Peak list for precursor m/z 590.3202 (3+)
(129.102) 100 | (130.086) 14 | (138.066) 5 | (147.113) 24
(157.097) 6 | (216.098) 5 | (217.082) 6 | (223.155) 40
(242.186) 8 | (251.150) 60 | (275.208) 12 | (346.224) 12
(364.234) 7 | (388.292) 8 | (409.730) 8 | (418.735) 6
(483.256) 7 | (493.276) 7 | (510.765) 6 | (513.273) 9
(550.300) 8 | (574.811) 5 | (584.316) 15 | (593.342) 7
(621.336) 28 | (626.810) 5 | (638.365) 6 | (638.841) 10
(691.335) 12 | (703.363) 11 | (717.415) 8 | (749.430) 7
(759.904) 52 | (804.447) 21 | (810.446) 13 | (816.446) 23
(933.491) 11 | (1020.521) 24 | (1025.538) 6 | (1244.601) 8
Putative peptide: HLLEGAKSESAEELKK
Probability correct: 0.99
Modified residues: none
Error: +1.2 ppm
Share of listed intensity explained: 91%
Bonds covered: 14 of 15
Protein: Apolipoprotein L2 (APOL2, Q9BQE5)
Protein positions: 297-312
Species: Homo sapiens
Annotation: 129.102 -> y1-H2O+ | 251.150 -> b2+ | 759.904 -> y14++ | 223.155 -> a2+ | 621.336 -> b6+ | 1020.521 -> y9+ | 147.113 -> y1+ | 816.446 -> y15++ | 804.447 -> y7+ | 584.316 -> parent-H2O+++ | 130.086 -> y1-NH3+ | 346.224 -> b3-H2O+ | 275.208 -> y2+ | 691.335 -> b13++ | 703.363 -> y13++ | 933.491 -> y8+ | 638.841 -> y12++ | 388.292 -> y3+ | 550.300 -> b5+ | 717.415 -> y6+ | 242.186 -> internal LK | 409.730 -> b8-H2O++ | 364.234 -> b3+ | 749.430 -> b7+ | 483.256 -> b9++ | 493.276 -> b4+ | 593.342 -> a6+ | 418.735 -> b8++ | 510.765 -> y9++ | 217.082 -> internal SE | 574.811 -> y10++ | 626.810 -> b12++

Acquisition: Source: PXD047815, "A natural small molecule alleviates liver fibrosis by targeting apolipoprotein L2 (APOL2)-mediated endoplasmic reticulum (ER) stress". Sample species: Homo sapiens. Nondenaturing lysis with protease/phosphatase inhibitors; anti-APOL2 immunoprecipitation with Protein A/G magnetic beads (IgG control); elution, 10% SDS-PAGE, in-gel digestion; LC-MS/MS on Q Exactive. Enzymatic digestion was performed using trypsin. MS/MS on Q Exactive, fragmentation by HCD.